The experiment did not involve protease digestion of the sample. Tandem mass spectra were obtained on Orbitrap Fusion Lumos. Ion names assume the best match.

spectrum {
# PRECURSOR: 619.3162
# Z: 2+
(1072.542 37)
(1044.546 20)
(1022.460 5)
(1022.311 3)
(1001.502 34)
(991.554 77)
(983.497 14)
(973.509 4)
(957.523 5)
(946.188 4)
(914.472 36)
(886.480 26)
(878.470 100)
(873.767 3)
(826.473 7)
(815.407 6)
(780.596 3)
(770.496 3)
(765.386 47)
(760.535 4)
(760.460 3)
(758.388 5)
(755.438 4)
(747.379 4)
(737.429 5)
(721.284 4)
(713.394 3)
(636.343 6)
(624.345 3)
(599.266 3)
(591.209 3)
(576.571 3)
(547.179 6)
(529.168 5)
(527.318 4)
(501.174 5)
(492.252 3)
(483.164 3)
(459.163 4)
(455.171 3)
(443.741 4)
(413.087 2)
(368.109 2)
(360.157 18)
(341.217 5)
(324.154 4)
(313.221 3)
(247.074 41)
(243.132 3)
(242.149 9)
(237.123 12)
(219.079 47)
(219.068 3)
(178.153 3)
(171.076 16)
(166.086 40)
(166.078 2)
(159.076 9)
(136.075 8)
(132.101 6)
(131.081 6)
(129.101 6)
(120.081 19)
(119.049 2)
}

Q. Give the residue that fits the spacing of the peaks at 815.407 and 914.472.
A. Peak-to-peak difference 99.065; matches valine (V), residue mass 99.068.

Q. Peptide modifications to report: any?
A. No, there is none to report.

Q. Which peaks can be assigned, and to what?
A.
166.086: y1 +F
237.123: y2 +A
324.154: y3 +S
636.343: y6 +RGV
765.386: y7 +E
878.470: y8 +L
991.554: y9 +L
247.074: b2 +DM
360.157: b3 +L
758.388: b6 +LER
815.407: b7 +G
914.472: b8 +V
1001.502: b9 +S
1072.542: b10 +A
747.379: y7-H2O
983.497: b9-H2O
492.252: b9-H2O^2
219.079: a2
886.480: a8
973.509: a9
1044.546: a10
131.081: int. SA-CO
159.076: int. SA
243.132: int. LE
120.081: imm(F)

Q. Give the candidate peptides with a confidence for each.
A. DMLLERGVSAF - very strong

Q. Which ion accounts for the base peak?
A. Identity of m/z 878.470: y8 - the last 8 residues (LERGVSAF), charge 1+.

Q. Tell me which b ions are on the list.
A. b2, b3, b6, b7, b8, b9 and b10.

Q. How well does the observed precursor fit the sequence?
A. The expected m/z is 619.3159, making the error +0.5 ppm.

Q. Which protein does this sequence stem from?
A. Transcription elongation regulator 1 (TCERG1, O14776, Homo sapiens), residues 668 to 678 (not unique: other genes encoding it, 1).